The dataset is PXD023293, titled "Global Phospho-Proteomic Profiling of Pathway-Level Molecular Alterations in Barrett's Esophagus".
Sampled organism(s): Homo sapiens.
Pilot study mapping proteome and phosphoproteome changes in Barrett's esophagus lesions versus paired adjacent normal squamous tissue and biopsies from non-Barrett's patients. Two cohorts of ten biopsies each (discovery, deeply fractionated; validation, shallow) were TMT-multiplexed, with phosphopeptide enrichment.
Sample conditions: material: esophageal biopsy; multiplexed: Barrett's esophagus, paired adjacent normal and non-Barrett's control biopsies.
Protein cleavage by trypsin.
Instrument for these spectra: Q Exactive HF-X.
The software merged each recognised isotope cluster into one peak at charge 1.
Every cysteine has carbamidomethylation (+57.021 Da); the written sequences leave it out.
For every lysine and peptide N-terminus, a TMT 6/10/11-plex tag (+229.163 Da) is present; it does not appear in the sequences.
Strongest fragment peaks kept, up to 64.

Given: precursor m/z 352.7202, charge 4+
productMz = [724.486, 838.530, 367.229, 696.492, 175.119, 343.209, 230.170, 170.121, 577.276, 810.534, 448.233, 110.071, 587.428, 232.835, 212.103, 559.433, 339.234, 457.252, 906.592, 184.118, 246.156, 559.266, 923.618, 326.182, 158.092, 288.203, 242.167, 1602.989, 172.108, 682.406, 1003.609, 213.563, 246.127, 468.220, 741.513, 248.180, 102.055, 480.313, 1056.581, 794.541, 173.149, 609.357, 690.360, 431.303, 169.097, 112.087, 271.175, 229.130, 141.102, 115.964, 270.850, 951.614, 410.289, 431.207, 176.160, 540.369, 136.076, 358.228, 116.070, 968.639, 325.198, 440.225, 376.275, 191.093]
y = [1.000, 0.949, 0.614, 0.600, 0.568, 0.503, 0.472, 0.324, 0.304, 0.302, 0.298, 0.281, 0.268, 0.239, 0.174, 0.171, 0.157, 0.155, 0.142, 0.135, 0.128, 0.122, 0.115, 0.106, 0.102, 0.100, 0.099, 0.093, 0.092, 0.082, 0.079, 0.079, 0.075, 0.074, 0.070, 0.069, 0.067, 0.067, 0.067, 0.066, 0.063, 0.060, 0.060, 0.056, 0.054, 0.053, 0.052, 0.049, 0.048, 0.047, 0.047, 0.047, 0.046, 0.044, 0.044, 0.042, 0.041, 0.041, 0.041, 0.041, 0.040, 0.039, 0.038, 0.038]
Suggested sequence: KHNLNPAR [0.99]
Elemental formula: C56[13C]8H108N18[15N]2O15
Precursor error: +0.3 ppm
Cleavages seen: 7 of 7
Order taken from the database: none
Peaks accounted for: b2 724.486, b3 838.530, a2 696.492, y1 175.119, y3 343.209, cleaved tag 230.170, a3 810.534, imm(H) 110.071, b1 587.428, internal-NP 212.103, a1 559.433, y4 457.252, y2 246.156, a4 923.618, y3-NH3 326.182, y1-NH3 158.092, b2 3+ 242.167, y3 2+ 172.108, internal-PA 169.097, imm(R-NH3) 112.087, y4 2+ 229.130, internal-PA-CO 141.102, b4 951.614, y3-H2O 325.198, y4-NH3 440.225